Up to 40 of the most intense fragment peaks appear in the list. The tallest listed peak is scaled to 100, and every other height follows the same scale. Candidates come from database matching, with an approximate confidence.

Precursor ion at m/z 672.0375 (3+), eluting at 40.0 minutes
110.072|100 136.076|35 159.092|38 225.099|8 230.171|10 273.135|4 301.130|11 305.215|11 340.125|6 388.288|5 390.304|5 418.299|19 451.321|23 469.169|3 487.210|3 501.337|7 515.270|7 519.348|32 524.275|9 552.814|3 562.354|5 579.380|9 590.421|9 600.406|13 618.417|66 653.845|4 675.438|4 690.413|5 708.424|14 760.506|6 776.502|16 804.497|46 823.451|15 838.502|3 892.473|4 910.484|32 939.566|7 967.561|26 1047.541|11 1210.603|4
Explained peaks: imm(H) (110.072), imm(Y) (136.076), imm(W) (159.092), int(HS) (225.099), int(YH-CO) (273.135), int(YH) (301.130), tag ion (305.215), int(HSD) (340.125), a1+ (390.304), b1+ (418.299), y1+ (451.321), int(HSDE) (469.169), int(WYH) (487.210), b2-H2O+ (501.337), y6-H2O++ (515.270), b2+ (519.348), y6++ (524.275), b6++ (552.814), y2-NH3+ (562.354), y2+ (579.380), a3+ (590.421), b3-H2O+ (600.406), b3+ (618.417), b8++ (653.845), y3-H2O+ (690.413), y3+ (708.424), a4+ (776.502), b4+ (804.497), y4+ (823.451), y5-H2O+ (892.473), y5+ (910.484), a5+ (939.566), b5+ (967.561), y6+ (1047.541), y7+ (1210.603)
Rank 1: (+304.21)-LTVWYHSDEQK(+304.21)
Reliability: 99%
Calculated monoisotopic mass: 2013.0817 Da
Mass error: +4.5 ppm
Explained intensity: 96%
Backbone bonds with an ion: 10 of 10
Source protein: Extended synaptotagmin-1 (Esyt1, Q3U7R1)
Protein positions: 965-975
Observed mass: 2013.091 Da
Order not fixed by the main ion series: none

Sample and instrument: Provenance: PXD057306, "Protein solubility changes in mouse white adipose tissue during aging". Derived from Mus musculus. Recorded for this sample: run type: fraction series; material: white adipose tissue; fraction: basic pH reverse phase fraction 40. Digestion: trypsin. Fragment spectra were generated by HCD and measured on Q Exactive HF.